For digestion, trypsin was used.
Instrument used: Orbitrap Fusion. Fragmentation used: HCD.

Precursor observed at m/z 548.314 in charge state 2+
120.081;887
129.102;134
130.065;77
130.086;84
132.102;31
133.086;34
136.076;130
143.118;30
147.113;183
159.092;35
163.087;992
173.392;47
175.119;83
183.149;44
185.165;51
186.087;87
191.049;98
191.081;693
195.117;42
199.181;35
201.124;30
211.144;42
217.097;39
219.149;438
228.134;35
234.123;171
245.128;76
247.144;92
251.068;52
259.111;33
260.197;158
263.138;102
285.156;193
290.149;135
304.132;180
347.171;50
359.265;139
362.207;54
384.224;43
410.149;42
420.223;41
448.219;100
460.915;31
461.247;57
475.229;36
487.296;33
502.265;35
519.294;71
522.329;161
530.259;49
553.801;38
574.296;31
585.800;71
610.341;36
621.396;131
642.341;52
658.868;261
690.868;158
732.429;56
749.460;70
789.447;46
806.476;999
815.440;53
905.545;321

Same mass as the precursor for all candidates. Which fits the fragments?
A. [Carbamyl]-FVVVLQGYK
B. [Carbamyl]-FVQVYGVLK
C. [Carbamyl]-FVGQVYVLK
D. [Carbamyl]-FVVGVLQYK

C, which is [Carbamyl]-FVGQVYVLK.

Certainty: probable
Fragment matches:
147.113,y1
260.197,y2
359.265,y3
522.329,y4
621.396,y5
749.460,y6
806.476,y7
905.545,y8
191.081,b1
290.149,b2
347.171,b3
475.229,b4
574.296,b5
129.102,y1-H2O
130.086,y1-NH3
732.429,y6-NH3
789.447,y7-NH3
163.087,a1
186.087,int. GQ
228.134,int. QV
263.138,int. VY
285.156,int. VGQ
362.207,int. VYV
384.224,int. VGQV
448.219,int. GQVY
120.081,imm. F
136.076,imm. Y